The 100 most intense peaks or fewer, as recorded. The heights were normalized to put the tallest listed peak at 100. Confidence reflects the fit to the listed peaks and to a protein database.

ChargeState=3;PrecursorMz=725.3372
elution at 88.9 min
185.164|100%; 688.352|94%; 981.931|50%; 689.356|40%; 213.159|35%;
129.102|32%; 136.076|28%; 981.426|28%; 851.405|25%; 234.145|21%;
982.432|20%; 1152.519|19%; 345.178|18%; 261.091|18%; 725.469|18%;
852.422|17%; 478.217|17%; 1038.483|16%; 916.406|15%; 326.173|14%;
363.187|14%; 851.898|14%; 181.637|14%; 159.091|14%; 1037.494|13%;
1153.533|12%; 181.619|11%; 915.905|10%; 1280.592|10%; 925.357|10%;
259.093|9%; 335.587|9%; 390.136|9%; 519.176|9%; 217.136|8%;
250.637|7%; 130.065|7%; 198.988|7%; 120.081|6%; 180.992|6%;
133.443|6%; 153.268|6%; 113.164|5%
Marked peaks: y2 = 234.145 | y3 = 363.187 | y4 = 478.217 | y6 = 688.352 | y8 = 1037.494 | y9 = 1152.519 | y14++ = 915.905 | y15++ = 981.426 | b2 = 213.159 | y1-H2O = 129.102 | y3-H2O = 345.178 | a2 = 185.164 | internal-EE = 259.093 | internal-ME = 261.091 | internal-PLD = 326.173 | internal-MEE = 390.136 | internal-MEEE = 519.176 | imm Y = 136.076 | imm W = 159.091 | y6 13C = 689.356 | y14++ 13C = 916.406 | y15++ 13C = 981.931 | y15++ 13C2 = 982.432
Candidates:
1. VIMEEEYKDWYPLDESK	0.99
Modifications: none
Chemical formula: C99H144N20O33S
Theoretical neutral mass: 2172.9925 Da
Mass error: -1.3 ppm
Order taken from the database: V1-I2, E4-K8, W10-Y11, P12-L13, S16-K17

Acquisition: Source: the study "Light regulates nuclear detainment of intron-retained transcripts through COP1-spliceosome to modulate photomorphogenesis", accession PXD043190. The analysed material came from Arabidopsis thaliana. The sample: genotype: DCS3 overexpression (HA tag); treatment: immunoprecipitation bait DCS3 (HA tag). Proteins were proteolysed with trypsin. Mass spectrometer Orbitrap Fusion, fragmentation HCD.